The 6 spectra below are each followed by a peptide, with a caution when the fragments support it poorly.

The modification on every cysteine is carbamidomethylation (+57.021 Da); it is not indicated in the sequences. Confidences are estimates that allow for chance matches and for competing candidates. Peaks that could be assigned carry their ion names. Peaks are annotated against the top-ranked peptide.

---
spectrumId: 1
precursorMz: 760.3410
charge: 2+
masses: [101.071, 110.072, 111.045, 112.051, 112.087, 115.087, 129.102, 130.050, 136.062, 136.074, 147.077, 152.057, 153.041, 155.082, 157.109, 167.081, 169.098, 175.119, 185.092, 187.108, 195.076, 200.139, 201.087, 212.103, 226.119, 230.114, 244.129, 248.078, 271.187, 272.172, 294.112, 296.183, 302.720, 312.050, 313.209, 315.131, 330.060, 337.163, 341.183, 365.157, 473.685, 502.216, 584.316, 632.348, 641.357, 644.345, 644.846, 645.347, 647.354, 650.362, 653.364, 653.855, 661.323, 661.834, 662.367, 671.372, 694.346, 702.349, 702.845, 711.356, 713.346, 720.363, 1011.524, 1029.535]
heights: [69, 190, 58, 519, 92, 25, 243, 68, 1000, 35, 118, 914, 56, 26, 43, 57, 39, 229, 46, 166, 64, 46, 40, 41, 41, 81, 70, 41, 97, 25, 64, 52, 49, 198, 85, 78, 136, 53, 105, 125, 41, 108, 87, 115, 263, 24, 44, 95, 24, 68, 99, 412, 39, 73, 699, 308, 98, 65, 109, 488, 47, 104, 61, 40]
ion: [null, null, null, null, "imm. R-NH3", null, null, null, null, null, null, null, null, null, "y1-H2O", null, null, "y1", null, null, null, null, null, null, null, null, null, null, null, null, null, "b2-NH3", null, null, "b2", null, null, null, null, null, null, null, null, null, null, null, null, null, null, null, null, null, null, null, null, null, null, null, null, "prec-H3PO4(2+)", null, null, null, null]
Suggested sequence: RRPS[Phospho]TASIASAS[Phospho]R (0.10) / RRPS[Phospho]TASIAS[Phospho]ASR (0.10) / RRPSTAS[Phospho]IASAS[Phospho]R (0.05) / RRPST[Phospho]ASIASAS[Phospho]R (0.05)

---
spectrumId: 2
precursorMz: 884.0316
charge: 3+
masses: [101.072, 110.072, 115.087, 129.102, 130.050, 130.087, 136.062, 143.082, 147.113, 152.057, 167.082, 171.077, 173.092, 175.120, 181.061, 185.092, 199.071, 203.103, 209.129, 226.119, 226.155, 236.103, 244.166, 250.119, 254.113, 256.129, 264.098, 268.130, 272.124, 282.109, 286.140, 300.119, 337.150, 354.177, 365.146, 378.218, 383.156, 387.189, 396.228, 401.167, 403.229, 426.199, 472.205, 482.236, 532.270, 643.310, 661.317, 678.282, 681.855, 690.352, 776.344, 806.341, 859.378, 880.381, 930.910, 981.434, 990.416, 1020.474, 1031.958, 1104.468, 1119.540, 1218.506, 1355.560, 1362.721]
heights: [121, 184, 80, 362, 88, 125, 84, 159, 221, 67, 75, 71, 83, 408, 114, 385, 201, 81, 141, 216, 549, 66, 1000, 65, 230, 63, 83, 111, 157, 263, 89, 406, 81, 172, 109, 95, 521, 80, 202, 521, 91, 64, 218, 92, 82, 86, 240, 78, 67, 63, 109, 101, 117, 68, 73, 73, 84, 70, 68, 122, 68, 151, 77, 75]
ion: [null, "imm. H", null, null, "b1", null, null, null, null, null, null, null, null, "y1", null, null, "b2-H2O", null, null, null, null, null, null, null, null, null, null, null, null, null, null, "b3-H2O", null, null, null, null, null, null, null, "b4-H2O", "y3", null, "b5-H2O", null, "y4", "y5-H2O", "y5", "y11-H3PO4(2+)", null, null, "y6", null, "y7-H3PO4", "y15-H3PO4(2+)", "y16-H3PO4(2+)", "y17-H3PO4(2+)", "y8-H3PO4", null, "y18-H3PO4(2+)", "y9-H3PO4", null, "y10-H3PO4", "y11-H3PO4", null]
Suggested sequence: [Acetyl]-SSTTATTTTTTTHNNMT[Phospho]DEELDR (0.99)
Monoisotopic mass: 2649.0749 Da | Mass error: -0.7 ppm | Explained intensity: 34%

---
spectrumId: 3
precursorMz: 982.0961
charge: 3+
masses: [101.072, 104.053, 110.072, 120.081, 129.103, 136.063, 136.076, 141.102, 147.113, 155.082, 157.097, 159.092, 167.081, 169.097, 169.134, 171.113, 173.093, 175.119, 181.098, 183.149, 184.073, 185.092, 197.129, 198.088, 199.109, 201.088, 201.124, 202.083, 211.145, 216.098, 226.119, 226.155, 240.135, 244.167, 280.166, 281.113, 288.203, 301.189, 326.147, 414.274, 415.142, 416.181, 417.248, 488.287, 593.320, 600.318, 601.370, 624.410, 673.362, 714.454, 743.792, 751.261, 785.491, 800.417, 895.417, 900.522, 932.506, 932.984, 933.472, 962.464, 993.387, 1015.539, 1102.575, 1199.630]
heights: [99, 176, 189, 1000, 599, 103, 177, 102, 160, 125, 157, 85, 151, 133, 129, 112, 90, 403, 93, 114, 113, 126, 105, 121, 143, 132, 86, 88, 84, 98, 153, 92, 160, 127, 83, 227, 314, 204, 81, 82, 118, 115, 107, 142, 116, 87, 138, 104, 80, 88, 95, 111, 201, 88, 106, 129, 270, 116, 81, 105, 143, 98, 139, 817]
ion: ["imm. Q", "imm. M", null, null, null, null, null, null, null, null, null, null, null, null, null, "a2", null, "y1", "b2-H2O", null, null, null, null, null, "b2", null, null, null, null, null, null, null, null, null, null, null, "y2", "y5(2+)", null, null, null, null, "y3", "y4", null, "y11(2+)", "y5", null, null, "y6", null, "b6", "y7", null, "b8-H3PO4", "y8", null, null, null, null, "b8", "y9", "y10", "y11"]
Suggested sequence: TPS[Phospho]QQELEMTNM[Oxidation]AGMPSDDALLAEIR (0.45) / TPS[Phospho]QQELEMTNMAGM[Oxidation]PSDDALLAEIR (0.25) / TPS[Phospho]QQELEM[Oxidation]TNMAGMPSDDALLAEIR (0.15) / T[Phospho]PSQQELEM[Oxidation]TNMAGMPSDDALLAEIR (0.15)

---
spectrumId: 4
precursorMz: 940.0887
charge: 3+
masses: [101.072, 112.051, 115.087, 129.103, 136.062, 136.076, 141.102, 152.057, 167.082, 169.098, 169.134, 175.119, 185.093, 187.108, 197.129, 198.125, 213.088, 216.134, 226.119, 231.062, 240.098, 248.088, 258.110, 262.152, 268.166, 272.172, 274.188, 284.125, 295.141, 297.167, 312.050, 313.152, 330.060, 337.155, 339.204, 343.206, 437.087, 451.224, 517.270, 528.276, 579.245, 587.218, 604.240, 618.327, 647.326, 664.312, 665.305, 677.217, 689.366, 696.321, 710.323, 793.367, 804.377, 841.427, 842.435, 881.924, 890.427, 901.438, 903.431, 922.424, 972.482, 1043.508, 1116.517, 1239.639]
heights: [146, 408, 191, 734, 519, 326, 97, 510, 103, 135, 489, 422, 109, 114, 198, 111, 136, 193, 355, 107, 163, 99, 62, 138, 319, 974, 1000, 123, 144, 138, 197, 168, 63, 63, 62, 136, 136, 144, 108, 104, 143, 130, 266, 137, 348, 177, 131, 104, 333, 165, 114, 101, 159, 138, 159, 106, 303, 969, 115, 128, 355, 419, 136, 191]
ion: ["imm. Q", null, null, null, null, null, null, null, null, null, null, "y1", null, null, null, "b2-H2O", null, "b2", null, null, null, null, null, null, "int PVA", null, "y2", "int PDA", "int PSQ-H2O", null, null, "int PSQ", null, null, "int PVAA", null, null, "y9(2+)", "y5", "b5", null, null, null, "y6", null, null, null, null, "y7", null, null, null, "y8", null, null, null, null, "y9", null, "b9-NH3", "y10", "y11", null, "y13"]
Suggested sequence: SKPSQPDAQQS[Phospho]TDEPVAAPDATGADVR (0.55) / SKPSQPDAQQST[Phospho]DEPVAAPDATGADVR (0.20) / SKPS[Phospho]QPDAQQSTDEPVAAPDATGADVR (0.05)

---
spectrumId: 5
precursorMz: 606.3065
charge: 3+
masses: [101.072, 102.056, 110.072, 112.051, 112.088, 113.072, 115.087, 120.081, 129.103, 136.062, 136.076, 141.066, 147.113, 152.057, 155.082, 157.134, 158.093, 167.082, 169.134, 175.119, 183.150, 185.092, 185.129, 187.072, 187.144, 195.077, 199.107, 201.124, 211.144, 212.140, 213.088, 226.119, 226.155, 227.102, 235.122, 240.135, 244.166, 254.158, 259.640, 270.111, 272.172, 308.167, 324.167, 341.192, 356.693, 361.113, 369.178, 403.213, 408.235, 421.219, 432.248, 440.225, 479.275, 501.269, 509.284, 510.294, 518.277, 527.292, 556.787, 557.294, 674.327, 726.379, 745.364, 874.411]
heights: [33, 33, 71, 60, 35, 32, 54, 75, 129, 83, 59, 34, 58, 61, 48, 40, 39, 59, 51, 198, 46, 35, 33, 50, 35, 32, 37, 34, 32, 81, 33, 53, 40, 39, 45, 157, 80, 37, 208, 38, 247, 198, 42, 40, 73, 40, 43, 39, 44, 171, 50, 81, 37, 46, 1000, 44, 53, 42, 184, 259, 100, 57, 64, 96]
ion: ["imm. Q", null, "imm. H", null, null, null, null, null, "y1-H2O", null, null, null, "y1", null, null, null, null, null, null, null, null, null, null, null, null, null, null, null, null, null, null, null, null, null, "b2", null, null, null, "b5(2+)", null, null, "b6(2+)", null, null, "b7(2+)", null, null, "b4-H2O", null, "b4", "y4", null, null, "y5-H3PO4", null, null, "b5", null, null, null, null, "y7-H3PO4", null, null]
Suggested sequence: HPSVPPPPLAPQS[Phospho]PTSK (0.95)
Monoisotopic mass: 1815.8921 Da | Mass error: +3.1 ppm | Explained intensity: 23%

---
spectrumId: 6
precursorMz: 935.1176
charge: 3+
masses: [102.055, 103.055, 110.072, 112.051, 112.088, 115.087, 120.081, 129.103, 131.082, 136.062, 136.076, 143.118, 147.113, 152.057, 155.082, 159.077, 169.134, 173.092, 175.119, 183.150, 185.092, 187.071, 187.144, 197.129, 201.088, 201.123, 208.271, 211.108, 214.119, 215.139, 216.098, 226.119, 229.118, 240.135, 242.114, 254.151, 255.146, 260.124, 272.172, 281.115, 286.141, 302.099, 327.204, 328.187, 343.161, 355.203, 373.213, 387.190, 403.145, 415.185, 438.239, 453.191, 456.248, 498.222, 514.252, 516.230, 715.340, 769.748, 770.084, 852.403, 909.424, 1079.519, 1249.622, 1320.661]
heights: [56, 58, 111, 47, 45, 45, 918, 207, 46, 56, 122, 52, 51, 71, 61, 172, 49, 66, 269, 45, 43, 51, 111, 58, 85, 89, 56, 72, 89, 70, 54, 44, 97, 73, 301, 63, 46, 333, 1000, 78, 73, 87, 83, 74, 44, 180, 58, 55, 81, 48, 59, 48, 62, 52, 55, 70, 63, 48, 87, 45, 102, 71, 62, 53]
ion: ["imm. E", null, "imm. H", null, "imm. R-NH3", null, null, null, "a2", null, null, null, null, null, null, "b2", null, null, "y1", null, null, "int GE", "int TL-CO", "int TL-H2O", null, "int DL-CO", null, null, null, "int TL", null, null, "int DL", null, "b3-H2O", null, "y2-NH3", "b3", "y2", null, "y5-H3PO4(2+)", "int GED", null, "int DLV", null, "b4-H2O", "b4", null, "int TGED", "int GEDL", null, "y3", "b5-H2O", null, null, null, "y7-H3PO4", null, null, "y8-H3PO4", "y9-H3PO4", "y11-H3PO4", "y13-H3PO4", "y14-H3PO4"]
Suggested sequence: TGTLTGEDLVVEGIAGLGLGHSGTDT[Phospho]PR (0.90)
Monoisotopic mass: 2802.3437 Da | Mass error: -4.5 ppm | Explained intensity: 56%

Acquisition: The specimen is from Neurospora crassa. Digested with trypsin. The data come from Q Exactive.